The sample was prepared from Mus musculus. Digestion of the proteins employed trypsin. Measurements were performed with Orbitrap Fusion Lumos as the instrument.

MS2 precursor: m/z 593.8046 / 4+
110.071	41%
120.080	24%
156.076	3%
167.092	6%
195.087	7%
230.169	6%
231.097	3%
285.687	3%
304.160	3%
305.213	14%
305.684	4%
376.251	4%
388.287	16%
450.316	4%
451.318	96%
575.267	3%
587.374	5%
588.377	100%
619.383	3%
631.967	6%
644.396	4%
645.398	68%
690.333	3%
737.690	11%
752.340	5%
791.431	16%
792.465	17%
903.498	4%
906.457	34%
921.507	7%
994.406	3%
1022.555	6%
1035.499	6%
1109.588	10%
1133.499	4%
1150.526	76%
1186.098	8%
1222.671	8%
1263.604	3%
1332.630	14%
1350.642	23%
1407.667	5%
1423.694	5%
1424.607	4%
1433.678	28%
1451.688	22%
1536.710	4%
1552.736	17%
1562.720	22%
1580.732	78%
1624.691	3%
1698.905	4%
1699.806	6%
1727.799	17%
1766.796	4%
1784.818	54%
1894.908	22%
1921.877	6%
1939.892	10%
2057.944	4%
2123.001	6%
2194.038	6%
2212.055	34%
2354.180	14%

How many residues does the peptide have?
16 residues.

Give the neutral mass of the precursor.
Result 2371.189 Da; calc: (m/z − 1.00728) × 4.

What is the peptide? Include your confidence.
{"[TMTpro]-ASRGDDEDISTEFGHK[TMTpro]": "99%"}

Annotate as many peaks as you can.
110.071: immonium H, 120.080: immonium F, 167.092: int(GH-CO), 195.087: int(GH), 231.097: int(TE), 305.213: whole tag, 376.251: b1, 451.318: y1, 588.377: y2, 619.383: b3, 645.398: y3, 791.431: b5, 792.465: y4, 903.498: y5-H2O, 906.457: b6, 921.507: y5, 1022.555: y6, 1035.499: b7, 1109.588: y7, 1133.499: b8-NH3, 1150.526: b8, 1222.671: y8, 1263.604: b9, 1332.630: b10-H2O, 1350.642: b10, 1423.694: a11, 1433.678: b11-H2O, 1451.688: b11, 1552.736: a12, 1562.720: b12-H2O, 1580.732: b12, 1699.806: a13, 1727.799: b13, 1766.796: b14-H2O, 1784.818: b14, 1921.877: b15

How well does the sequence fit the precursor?
From the calculated m/z, 593.8048, an error of -0.3 ppm follows.

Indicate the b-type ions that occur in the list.
b1, b3, b5, b6, b7, b8, b9, b10, b11, b12, b13, b14 and b15.